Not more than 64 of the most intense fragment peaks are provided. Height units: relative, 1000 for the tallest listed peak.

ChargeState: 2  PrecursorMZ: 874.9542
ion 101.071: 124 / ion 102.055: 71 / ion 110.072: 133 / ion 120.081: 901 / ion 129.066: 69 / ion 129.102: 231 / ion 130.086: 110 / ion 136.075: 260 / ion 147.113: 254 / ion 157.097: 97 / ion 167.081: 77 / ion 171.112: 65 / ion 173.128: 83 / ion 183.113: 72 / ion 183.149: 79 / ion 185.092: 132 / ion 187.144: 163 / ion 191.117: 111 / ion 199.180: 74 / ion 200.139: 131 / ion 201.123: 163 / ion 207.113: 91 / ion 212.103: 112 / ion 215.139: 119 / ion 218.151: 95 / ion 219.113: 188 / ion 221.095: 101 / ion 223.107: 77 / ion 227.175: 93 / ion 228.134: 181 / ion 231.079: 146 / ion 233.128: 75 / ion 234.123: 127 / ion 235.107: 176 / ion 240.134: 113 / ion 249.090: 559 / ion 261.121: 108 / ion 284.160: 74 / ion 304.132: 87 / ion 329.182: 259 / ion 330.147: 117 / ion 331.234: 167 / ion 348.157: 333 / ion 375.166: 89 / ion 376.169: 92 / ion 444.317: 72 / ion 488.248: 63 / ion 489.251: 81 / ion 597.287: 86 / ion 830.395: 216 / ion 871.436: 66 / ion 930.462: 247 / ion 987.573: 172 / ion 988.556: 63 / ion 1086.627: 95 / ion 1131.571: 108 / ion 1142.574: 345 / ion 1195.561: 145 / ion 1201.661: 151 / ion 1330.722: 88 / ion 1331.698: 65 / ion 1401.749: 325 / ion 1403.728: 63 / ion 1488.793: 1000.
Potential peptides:
1. M[Oxidation]TVAEDVSLDDLILAK | confident, 99%
Modified residues: oxidation on M1; Elemental formula: C75H129N17O28S; Calculated mass: 1747.8914 Da; Matched intensity: 34%; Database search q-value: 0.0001; Source protein: 26S proteasome regulatory subunit 4 (psmc1b, Q6IQ72); Species: Danio rerio
Peak annotations:
immonium E: 102.055
y1-H2O: 129.102
y1-NH3: 130.086
y1: 147.113
b2-CH4SO: 185.092
y2-H2O: 200.139
y2-NH3: 201.123
y2: 218.151
a2: 221.095
b2-H2O: 231.079
b2: 249.090
b3-CH4SO: 284.160
b3-H2O: 330.147
y3: 331.234
b3: 348.157
y4: 444.317
y9: 987.573
y10: 1086.627
y11: 1201.661
y12: 1330.722
y13: 1401.749

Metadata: Source organism: Danio rerio. Experimental condition: material: larval heads. Proteins were proteolysed with trypsin. The mass spectrometer was Q Exactive. These are deconvoluted peaks, so an ion of higher charge, the precursor included, can appear at its 1+ m/z.